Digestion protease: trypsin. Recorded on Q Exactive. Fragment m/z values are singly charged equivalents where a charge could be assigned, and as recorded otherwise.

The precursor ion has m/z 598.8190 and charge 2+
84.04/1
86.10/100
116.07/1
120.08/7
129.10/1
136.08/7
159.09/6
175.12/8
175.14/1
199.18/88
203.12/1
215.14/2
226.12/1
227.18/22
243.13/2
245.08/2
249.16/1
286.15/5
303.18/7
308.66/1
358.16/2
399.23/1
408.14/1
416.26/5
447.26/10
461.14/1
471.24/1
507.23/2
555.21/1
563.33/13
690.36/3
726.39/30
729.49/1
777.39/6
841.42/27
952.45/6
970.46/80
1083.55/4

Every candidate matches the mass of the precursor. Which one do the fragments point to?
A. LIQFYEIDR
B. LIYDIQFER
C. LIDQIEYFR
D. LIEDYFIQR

D, namely LIEDYFIQR. Ion matches (b and y): 4 for A, 4 for B, 4 for C and 10 for D.

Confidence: confident
Marked peaks: 84.04 (E-H2O immonium), 86.10 (L/I immonium), 120.08 (F immonium), 136.08 (Y immonium), 175.12 (y1), 199.18 (a2), 215.14 (IE-CO internal), 227.18 (b2), 243.13 (IE internal), 245.08 (ED internal), 286.15 (y2-NH3), 303.18 (y2), 358.16 (IED internal), 399.23 (y3-NH3), 408.14 (EDY internal), 416.26 (y3), 471.24 (b4), 555.21 (EDYF internal), 563.33 (y4), 726.39 (y5), 841.42 (y6), 952.45 (y7-H2O), 970.46 (y7), 1083.55 (y8)